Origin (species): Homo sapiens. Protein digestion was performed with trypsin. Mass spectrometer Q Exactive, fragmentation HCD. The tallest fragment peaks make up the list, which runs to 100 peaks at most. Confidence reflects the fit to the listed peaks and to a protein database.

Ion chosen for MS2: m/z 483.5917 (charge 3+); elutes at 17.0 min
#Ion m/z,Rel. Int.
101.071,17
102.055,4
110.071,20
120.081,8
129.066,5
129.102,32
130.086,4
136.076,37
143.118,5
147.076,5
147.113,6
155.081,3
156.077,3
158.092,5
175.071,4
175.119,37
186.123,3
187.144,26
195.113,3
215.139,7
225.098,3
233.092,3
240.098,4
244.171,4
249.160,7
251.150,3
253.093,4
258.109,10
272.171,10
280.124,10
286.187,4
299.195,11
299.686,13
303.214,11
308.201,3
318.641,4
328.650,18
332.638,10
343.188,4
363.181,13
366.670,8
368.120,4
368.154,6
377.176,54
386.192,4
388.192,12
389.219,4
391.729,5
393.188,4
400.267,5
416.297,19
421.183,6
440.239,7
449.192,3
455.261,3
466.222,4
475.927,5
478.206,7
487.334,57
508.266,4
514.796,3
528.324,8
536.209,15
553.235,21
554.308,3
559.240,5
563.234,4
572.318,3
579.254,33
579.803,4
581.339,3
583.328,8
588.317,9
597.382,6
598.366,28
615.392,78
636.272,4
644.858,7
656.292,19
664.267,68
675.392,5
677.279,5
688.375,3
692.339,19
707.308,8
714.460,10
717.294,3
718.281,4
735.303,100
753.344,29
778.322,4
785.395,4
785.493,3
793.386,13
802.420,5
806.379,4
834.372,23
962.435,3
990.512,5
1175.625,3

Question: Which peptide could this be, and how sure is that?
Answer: [Gln->pyro-Glu]-QATHDQAVQALKR
Match confidence: 99%
Close rivals: none

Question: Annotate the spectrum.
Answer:
101.07  immonium Q
110.07  immonium H
155.08  a(2)
158.09  y(1)-NH3
175.12  y(1)
225.10  int. HD-CO
244.17  y(4)++
253.09  int. HD
286.19  y(2)-NH3
299.69  y(5)-NH3++
303.21  y(2)
308.20  y(5)++
332.64  b(6)++
368.15  b(7)++
389.22  y(10)+++
393.19  a(4)
416.30  y(3)
421.18  b(4)
487.33  y(4)
514.80  y(9)++
536.21  b(5)
583.33  y(10)++
598.37  y(5)-NH3
615.39  y(5)
636.27  a(6)
664.27  b(6)
707.31  a(7)
714.46  y(6)
717.29  b(7)-H2O
718.28  b(7)-NH3
735.30  b(7)
785.49  y(7)
806.38  a(8)
834.37  b(8)
962.44  b(9)